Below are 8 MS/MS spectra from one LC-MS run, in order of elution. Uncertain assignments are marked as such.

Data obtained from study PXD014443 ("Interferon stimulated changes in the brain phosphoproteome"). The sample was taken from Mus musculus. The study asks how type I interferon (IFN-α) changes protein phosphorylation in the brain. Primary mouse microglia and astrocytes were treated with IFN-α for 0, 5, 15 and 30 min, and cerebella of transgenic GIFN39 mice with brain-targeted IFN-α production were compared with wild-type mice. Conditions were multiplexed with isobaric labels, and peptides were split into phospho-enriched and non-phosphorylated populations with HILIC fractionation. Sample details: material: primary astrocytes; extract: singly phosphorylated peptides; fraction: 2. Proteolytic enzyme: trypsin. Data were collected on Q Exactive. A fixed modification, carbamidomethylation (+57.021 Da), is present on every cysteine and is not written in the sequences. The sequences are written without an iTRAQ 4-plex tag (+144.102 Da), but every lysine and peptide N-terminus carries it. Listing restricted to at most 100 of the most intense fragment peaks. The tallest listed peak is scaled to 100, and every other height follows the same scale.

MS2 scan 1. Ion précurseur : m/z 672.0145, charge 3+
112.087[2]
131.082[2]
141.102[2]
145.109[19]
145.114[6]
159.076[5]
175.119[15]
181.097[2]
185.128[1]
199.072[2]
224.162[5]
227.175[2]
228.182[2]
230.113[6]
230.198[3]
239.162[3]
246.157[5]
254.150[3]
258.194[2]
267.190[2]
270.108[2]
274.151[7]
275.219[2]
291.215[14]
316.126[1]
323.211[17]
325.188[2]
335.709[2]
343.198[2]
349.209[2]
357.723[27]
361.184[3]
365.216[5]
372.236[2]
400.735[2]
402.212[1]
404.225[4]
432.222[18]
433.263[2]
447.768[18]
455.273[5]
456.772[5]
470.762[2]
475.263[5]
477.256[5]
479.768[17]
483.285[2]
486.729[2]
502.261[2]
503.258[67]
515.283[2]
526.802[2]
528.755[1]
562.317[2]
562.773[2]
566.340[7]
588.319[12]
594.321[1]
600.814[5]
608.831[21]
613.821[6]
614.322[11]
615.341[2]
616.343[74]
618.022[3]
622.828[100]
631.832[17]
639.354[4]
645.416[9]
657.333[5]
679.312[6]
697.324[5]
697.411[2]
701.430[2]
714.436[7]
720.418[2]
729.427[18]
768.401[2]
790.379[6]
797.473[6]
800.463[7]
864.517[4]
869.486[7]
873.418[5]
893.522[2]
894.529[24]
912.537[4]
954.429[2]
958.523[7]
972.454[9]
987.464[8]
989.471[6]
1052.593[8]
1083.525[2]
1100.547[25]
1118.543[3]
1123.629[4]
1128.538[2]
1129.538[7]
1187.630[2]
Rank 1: ESAALLASAPM[Oxidation]S[Phospho]PTKR
Probability: 0.99
Monoisotopic mass: 2013.0210 Da
Taxon: Mus musculus
Annotation: 112.087 (R-NH3 immonium) | 131.082 (internal SA-CO) | 145.109 (cleaved tag) | 159.076 (internal SA) | 175.119 (y1) | 185.128 (internal AL) | 224.162 (y2^2) | 227.175 (internal LL) | 230.113 (internal SAA) | 246.157 (a1) | 274.151 (b1) | 323.211 (y4^2) | 343.198 (internal SAAL) | 357.723 (y5-H3PO4^2) | 361.184 (b2) | 404.225 (a3) | 432.222 (b3) | 475.263 (a4) | 479.768 (y7-H3PO4^2) | 503.258 (b4) | 515.283 (y8-H3PO4^2) | 528.755 (y7^2) | 594.321 (y10-H3PO4^2) | 616.343 (b5) | 639.354 (p-H3PO4^3) | 645.416 (y4) | 701.430 (a6) | 714.436 (y5-H3PO4) | 729.427 (b6) | 800.463 (b7) | 869.486 (b8-H2O) | 1187.630 (y10-H3PO4)

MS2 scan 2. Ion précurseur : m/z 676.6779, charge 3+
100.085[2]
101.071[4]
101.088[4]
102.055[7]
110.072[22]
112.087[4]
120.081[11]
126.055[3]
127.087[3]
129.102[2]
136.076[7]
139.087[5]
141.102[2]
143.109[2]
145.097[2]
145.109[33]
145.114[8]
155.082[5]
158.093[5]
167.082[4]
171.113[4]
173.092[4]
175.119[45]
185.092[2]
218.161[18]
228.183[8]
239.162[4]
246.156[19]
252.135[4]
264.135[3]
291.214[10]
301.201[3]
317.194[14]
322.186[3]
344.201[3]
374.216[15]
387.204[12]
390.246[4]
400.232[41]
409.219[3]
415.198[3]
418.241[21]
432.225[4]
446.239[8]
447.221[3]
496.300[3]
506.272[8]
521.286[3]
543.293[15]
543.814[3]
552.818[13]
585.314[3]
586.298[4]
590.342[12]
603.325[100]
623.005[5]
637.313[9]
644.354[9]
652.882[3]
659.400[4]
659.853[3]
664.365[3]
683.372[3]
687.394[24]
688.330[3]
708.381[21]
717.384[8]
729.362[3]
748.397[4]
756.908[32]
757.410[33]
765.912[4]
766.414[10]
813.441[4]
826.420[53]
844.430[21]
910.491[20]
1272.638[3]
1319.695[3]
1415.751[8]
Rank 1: TATPPGYKPGS[Phospho]PPSFR
Probability: 0.99
Monoisotopic mass: 2027.0121 Da
Taxon: Mus musculus
Annotation: 112.087 (R-NH3 immonium) | 120.081 (F immonium) | 127.087 (internal PG-CO) | 136.076 (Y immonium) | 145.097 (internal AT-CO) | 145.109 (cleaved tag) | 155.082 (internal PG) | 158.093 (y1-NH3) | 167.082 (internal PS-H2O) | 173.092 (internal AT) | 175.119 (y1) | 185.092 (internal PS) | 218.161 (a1) | 246.156 (b1) | 252.135 (internal PPG) | 317.194 (b2) | 322.186 (y2) | 390.246 (a3) | 400.232 (b3-H2O) | 409.219 (y3) | 415.198 (internal PPGY) | 418.241 (b3) | 506.272 (y4) | 543.814 (b8-H2O^2) | 552.818 (b8^2) | 585.314 (y5-H2O) | 586.298 (y5-NH3) | 590.342 (internal PGYK) | 603.325 (y5) | 659.853 (y11-H3PO4^2) | 664.365 (b11-H3PO4^2) | 687.394 (internal PPGYK) | 708.381 (y12-H3PO4^2) | 729.362 (y7-H3PO4) | 756.908 (y13-H3PO4^2) | 757.410 (y13-H3PO4^2 M+1) | 826.420 (y8-H3PO4) | 1415.751 (y12-H3PO4)

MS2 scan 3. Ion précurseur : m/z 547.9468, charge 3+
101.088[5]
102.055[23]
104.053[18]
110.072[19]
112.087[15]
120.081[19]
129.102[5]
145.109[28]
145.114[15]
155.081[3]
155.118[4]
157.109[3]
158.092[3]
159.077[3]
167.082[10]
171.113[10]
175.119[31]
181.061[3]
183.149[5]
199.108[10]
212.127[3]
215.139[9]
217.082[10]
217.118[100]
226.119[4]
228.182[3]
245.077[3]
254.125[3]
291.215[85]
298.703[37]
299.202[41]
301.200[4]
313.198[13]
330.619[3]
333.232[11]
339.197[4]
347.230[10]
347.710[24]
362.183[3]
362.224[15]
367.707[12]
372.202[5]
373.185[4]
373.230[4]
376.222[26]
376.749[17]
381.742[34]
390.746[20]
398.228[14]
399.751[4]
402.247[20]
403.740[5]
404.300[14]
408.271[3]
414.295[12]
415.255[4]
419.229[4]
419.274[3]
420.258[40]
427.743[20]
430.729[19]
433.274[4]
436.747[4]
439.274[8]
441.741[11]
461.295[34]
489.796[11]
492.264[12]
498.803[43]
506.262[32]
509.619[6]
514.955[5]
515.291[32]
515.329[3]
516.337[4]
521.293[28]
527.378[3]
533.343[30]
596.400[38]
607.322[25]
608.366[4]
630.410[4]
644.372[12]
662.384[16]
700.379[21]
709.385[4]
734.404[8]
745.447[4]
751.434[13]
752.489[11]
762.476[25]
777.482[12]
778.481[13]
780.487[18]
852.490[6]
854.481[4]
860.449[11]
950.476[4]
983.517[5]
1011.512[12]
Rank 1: NRPLS[Phospho]GMELEK
Probability: 0.99
Monoisotopic mass: 1640.8201 Da
Taxon: Mus musculus
Annotation: 102.055 (E immonium) | 104.053 (M immonium) | 112.087 (R-NH3 immonium) | 145.109 (cleaved tag) | 291.215 (y1) | 313.198 (b4^2) | 347.710 (b5-H3PO4^2) | 376.222 (b6-H3PO4^2) | 398.228 (b2-NH3) | 402.247 (y2-H2O) | 415.255 (b2) | 420.258 (y2) | 441.741 (b7-H3PO4^2) | 506.262 (b8-H3PO4^2) | 515.291 (p-H3PO4^3) | 515.329 (y3-H2O) | 533.343 (y3) | 608.366 (b4-NH3) | 644.372 (y4-H2O) | 662.384 (y4) | 751.434 (b6-H3PO4) | 1011.512 (b8-H3PO4)

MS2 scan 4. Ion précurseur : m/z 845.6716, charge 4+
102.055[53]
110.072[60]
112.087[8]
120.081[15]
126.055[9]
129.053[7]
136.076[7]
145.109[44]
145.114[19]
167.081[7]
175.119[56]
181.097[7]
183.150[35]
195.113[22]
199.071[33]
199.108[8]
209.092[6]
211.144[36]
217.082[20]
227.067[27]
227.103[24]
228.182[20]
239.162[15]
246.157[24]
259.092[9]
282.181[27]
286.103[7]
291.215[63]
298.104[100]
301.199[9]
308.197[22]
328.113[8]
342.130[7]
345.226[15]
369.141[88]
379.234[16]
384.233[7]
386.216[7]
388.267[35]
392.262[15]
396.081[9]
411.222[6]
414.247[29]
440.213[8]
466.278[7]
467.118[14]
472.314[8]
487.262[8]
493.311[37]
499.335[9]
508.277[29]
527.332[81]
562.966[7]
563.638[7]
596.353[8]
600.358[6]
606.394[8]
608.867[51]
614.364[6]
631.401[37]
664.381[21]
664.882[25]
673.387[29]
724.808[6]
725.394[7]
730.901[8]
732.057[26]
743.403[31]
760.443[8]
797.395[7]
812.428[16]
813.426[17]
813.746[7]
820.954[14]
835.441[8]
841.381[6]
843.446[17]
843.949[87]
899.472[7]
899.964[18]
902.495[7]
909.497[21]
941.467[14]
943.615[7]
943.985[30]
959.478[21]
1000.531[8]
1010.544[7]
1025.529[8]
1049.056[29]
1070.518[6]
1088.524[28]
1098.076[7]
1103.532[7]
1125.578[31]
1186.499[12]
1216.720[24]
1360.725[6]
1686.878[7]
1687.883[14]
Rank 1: TVS[Phospho]ISESEEPPLAEPEDEPSKEPSKR
Probability: 0.95
Monoisotopic mass: 3378.6445 Da
Taxon: Mus musculus
Annotation: 102.055 (E immonium) | 112.087 (R-NH3 immonium) | 145.109 (cleaved tag) | 175.119 (y1) | 246.157 (b1) | 282.181 (internal PLA) | 308.197 (internal PPL) | 342.130 (internal PED) | 345.226 (b2) | 379.234 (internal PPLA) | 411.222 (internal PLAE) | 414.247 (b3-H3PO4) | 508.277 (internal PPLAE) | 527.332 (b4-H3PO4) | 562.966 (y12^3) | 600.358 (y8-NH3^2) | 608.867 (y8^2) | 614.364 (b5-H3PO4) | 631.401 (y4) | 664.381 (y9-H2O^2) | 664.882 (y9-H2O^2 M+1) | 673.387 (y9^2) | 730.901 (y10^2) | 732.057 (y17^3) | 743.403 (b6-H3PO4) | 760.443 (y5) | 835.441 (y12-NH3^2) | 841.381 (b6) | 843.949 (y12^2) | 899.472 (y13-H2O^2) | 899.964 (y13-NH3^2) | 943.985 (y14^2) | 959.478 (b8-H3PO4) | 1000.531 (y15^2) | 1049.056 (y16^2) | 1088.524 (b9-H3PO4) | 1186.499 (b9) | 1216.720 (y8) | 1686.878 (y12)

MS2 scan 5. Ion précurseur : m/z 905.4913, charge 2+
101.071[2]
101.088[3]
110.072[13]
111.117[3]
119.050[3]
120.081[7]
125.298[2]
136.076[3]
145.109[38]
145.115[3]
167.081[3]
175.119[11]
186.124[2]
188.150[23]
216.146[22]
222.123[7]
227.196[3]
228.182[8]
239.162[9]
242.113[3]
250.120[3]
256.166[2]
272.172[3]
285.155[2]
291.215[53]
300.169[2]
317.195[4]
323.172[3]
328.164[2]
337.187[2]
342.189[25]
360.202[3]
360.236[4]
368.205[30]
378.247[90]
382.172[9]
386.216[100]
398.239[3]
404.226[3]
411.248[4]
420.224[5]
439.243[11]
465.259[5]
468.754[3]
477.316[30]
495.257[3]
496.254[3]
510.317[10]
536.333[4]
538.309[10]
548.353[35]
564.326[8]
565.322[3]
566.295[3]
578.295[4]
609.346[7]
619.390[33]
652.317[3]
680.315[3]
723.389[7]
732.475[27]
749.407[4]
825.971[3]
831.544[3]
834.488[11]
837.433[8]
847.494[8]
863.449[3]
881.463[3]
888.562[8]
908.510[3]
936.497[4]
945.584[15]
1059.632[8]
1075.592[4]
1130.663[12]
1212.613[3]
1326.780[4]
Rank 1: ATS[Phospho]PVANGGVLAAVSK
Probability: 0.99
Monoisotopic mass: 1808.9641 Da
Taxon: Mus musculus
Annotation: 145.109 (cleaved tag) | 188.150 (a1) | 216.146 (b1) | 256.166 (internal LAA) | 285.155 (internal VAN) | 291.215 (y1) | 317.195 (b2) | 328.164 (internal NGGV) | 360.236 (y2-H2O) | 378.247 (y2) | 386.216 (b3-H3PO4) | 477.316 (y3) | 496.254 (internal PVANGG) | 548.353 (y4) | 619.390 (y5) | 652.317 (a5) | 680.315 (b5) | 732.475 (y6) | 831.544 (y7) | 881.463 (b9-H3PO4) | 888.562 (y8) | 945.584 (y9) | 1059.632 (y10) | 1130.663 (y11) | 1326.780 (y13)

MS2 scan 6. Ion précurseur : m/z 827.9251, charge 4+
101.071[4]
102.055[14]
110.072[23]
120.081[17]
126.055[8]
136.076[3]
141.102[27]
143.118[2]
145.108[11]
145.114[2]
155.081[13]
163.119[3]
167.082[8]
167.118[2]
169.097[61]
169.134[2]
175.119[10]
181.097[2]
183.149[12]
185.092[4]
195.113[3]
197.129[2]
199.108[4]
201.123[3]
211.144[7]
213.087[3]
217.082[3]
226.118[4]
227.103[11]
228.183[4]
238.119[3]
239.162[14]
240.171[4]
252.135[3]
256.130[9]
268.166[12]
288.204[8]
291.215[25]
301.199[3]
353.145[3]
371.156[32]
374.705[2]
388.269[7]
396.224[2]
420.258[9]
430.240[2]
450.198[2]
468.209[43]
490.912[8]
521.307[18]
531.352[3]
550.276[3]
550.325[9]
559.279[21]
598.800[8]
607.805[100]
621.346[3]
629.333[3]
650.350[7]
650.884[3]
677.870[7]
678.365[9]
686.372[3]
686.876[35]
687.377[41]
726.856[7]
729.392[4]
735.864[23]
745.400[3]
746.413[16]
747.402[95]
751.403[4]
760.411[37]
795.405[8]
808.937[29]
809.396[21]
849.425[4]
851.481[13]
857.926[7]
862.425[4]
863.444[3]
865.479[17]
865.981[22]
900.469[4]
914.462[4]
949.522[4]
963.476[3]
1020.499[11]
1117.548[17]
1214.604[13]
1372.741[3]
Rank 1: NKLTRES[Phospho]GTDFPIPAVPPGTDPETEK
Probability: 0.60
Other possibilities: NKLT[Phospho]RESGTDFPIPAVPPGTDPETEK (confidence 0.35)
Too few site-determining ions to place the modification firmly.
Taxon: Mus musculus
Annotation, taking the likeliest candidate: 102.055 (E immonium) | 120.081 (F immonium) | 141.102 (internal PA-CO) | 145.108 (cleaved tag) | 155.081 (internal PG) | 167.118 (internal PP-CO) | 169.097 (internal PA) | 169.134 (internal VP-CO) | 183.149 (internal PI-CO) | 185.092 (internal DP-CO) | 195.113 (internal PP) | 197.129 (internal VP) | 199.108 (internal PE-CO) | 211.144 (internal PI) | 213.087 (internal DP) | 217.082 (internal TD) | 227.103 (internal PE) | 238.119 (internal PGT-H2O) | 252.135 (internal PPG) | 256.130 (internal PGT) | 268.166 (internal PAV) | 291.215 (y1) | 301.199 (b5^3) | 371.156 (internal PGTD) | 420.258 (y2) | 468.209 (internal PPGTD) | 490.912 (b10^3) | 521.307 (y3) | 531.352 (b2) | 550.276 (y9-H2O^2) | 550.325 (b7-H3PO4^2) | 559.279 (y9^2) | 598.800 (y10-H2O^2) | 607.805 (y10^2) | 650.350 (y4) | 686.876 (b10-H3PO4^2) | 687.377 (b10-H3PO4^2 M+1) | 726.856 (b10-H2O^2) | 729.392 (y5-H2O) | 735.864 (b10^2) | 747.402 (y5) | 760.411 (b11-H3PO4^2) | 808.937 (b12-H3PO4^2) | 809.396 (b11^2) | 857.926 (b12^2) | 862.425 (y6) | 865.479 (b13-H3PO4^2) | 865.981 (b13-H3PO4^2 M+1) | 914.462 (b13^2) | 949.522 (b15-H3PO4^2) | 963.476 (y7) | 1020.499 (y8) | 1117.548 (y9) | 1214.604 (y10) | 1372.741 (b10-H3PO4)

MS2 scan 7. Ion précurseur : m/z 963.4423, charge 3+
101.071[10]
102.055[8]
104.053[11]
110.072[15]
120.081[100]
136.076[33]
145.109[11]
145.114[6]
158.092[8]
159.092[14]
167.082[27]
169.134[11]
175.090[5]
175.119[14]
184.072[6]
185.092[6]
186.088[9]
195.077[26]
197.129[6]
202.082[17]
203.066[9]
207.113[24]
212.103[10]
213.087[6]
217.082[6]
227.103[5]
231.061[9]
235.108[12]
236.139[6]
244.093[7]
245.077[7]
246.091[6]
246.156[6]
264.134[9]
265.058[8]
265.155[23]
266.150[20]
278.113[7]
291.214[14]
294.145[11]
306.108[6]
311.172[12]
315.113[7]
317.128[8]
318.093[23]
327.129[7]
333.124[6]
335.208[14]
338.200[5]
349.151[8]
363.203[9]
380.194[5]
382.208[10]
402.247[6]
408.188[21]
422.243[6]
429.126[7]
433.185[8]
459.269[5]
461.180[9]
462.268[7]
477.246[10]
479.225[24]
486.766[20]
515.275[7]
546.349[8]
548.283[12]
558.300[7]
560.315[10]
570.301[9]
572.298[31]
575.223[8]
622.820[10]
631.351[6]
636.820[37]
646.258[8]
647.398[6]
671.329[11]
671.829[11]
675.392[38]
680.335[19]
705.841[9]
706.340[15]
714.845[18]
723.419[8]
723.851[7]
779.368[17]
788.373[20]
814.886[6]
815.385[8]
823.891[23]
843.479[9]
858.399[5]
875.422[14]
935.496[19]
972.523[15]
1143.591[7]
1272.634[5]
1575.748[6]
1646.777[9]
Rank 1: EKEPAEGNESSEAPS[Phospho]PVNAMNSFV
Probability: 0.80
Other possibilities: EKEPAEGNESSEAPSPVNAMNS[Phospho]FV (confidence 0.10)
Too few site-determining ions to place the modification firmly.
Taxon: Mus musculus
Annotation, taking the likeliest candidate: 102.055 (E immonium) | 104.053 (M immonium) | 120.081 (F immonium) | 145.109 (cleaved tag) | 246.156 (a1) | 265.155 (y2) | 311.172 (internal PVN) | 315.113 (internal MNS-H2O) | 317.128 (internal NAM) | 333.124 (internal MNS) | 338.200 (b3^2) | 349.151 (internal NSF) | 382.208 (internal PVNA) | 422.243 (b5^2) | 461.180 (internal PS[Phospho]PV) | 486.766 (b6^2) | 515.275 (b7^2) | 546.349 (b2) | 572.298 (b8^2) | 575.223 (internal PS[Phospho]PVN) | 636.820 (b9^2) | 646.258 (internal PS[Phospho]PVNA) | 647.398 (a3) | 671.329 (b10-H2O^2) | 671.829 (b10-NH3^2) | 675.392 (b3) | 680.335 (b10^2) | 714.845 (b11-H2O^2) | 723.851 (b11^2) | 779.368 (b12-H2O^2) | 788.373 (b12^2) | 814.886 (b13-H2O^2) | 815.385 (b13-NH3^2) | 823.891 (b13^2) | 843.479 (b5) | 972.523 (b6) | 1143.591 (b8) | 1272.634 (b9) | 1575.748 (b12) | 1646.777 (b13)

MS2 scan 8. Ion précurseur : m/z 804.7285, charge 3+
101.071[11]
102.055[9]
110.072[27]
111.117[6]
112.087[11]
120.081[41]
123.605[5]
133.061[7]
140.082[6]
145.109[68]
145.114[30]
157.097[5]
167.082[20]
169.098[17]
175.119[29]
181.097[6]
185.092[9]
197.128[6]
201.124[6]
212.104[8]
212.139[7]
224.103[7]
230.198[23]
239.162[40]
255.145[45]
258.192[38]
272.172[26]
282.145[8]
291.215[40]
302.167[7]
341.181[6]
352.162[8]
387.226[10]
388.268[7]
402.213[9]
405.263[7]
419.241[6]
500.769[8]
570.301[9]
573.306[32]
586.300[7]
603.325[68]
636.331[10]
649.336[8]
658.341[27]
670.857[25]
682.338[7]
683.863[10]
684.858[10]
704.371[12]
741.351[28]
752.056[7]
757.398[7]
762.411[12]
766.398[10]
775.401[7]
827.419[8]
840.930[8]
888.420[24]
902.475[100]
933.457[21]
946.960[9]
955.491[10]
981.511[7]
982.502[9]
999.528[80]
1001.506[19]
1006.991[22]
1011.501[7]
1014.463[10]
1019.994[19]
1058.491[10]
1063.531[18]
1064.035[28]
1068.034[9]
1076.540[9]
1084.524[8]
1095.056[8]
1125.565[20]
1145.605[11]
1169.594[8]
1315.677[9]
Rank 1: IFPDRLSGDTS[Phospho]PPTTPSFPR
Probability: 0.90
Other possibilities: IFPDRLSGDT[Phospho]SPPTTPSFPR (confidence 0.10)
Too few site-determining ions to place the modification firmly.
Monoisotopic mass: 2411.1644 Da
Taxon: Mus musculus
Annotation, taking the likeliest candidate: 112.087 (R-NH3 immonium) | 120.081 (F immonium) | 145.109 (cleaved tag) | 157.097 (internal PS-CO) | 167.082 (internal PS-H2O) | 175.119 (y1) | 185.092 (internal PS) | 201.124 (internal LS) | 230.198 (a1) | 255.145 (y2-NH3) | 258.192 (b1) | 272.172 (y2) | 302.167 (y5^2) | 387.226 (b5^2) | 402.213 (y3-NH3) | 405.263 (b2) | 419.241 (y3) | 573.306 (b9^2) | 586.300 (y5-NH3) | 603.325 (y5) | 658.341 (b11-H3PO4^2) | 704.371 (y6) | 902.475 (y8) | 981.511 (y9-H2O) | 982.502 (y9-NH3) | 999.528 (y9) | 1145.605 (b9) | 1169.594 (y11-H3PO4) | 1315.677 (b11-H3PO4)